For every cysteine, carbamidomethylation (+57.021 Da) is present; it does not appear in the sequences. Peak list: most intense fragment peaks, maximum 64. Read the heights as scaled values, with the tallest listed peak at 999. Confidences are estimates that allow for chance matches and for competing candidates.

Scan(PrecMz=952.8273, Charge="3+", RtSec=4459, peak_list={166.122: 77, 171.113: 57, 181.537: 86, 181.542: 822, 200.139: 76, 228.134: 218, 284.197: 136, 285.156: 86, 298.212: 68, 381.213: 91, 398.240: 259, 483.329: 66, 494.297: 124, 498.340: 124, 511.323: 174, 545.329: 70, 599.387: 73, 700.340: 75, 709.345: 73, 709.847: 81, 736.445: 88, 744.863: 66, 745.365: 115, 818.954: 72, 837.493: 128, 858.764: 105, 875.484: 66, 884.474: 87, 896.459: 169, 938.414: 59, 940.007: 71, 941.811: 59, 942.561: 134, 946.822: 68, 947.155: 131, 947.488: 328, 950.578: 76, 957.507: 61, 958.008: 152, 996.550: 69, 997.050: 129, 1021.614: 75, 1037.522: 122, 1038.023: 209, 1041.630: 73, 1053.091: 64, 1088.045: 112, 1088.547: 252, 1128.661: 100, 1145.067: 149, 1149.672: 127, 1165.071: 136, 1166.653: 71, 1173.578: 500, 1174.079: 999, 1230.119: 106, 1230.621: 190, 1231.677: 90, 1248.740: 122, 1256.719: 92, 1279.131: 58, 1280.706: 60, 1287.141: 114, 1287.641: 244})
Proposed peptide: GLINLGNTCFMNCIVQALTHTPILR
Reliability: 0.50
Close rivals: GLINLGNTCFMNCIVQALTHTPLLR 0.50
I/L variants: identical fragment masses.
Observed mass: 2855.460 Da
Fragment annotation (first sequence):
- 171.11: b(2)
- 284.20: b(3)
- 285.16: internal-NLG
- 381.21: b(4)-NH3
- 398.24: b(4)
- 483.33: a(5)
- 494.30: b(5)-NH3
- 498.34: y(4)
- 511.32: b(5)
- 599.39: y(5)
- 736.45: y(6)
- 837.49: y(7)
- 946.82: prec-H2O^3
- 947.16: prec-NH3^3
- 947.49: prec-NH3^3+i
- 950.58: y(8)
- 957.51: y(16)^2
- 1021.61: y(9)
- 1037.52: y(17)^2
- 1038.02: y(17)^2+i
- 1088.05: y(18)^2
- 1088.55: y(18)^2+i
- 1145.07: y(19)^2
- 1149.67: y(10)
- 1165.07: y(20)-NH3^2
- 1173.58: y(20)^2
- 1174.08: y(20)^2+i
- 1230.12: y(21)^2
- 1230.62: y(21)^2+i
- 1248.74: y(11)
- 1287.14: y(22)^2
- 1287.64: y(22)^2+i

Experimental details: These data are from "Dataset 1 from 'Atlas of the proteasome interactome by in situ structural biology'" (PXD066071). Material from Homo sapiens was analysed. In situ photo-crosslinking (SDA, UV) of HCT116 cells with a tagged proteasome subunit, followed by pull-down and crosslinking mass spectrometry to map proteasome interactions. These runs are size-exclusion fractions of enriched crosslinked peptides from the 26S proteasome, measured with a BoxCar method. Experimental condition: treatment: in situ SDA crosslinking with UV; fraction: SEC fraction 5. Proteins were cut into peptides with trypsin. The experiment used Orbitrap Eclipse as its mass spectrometer.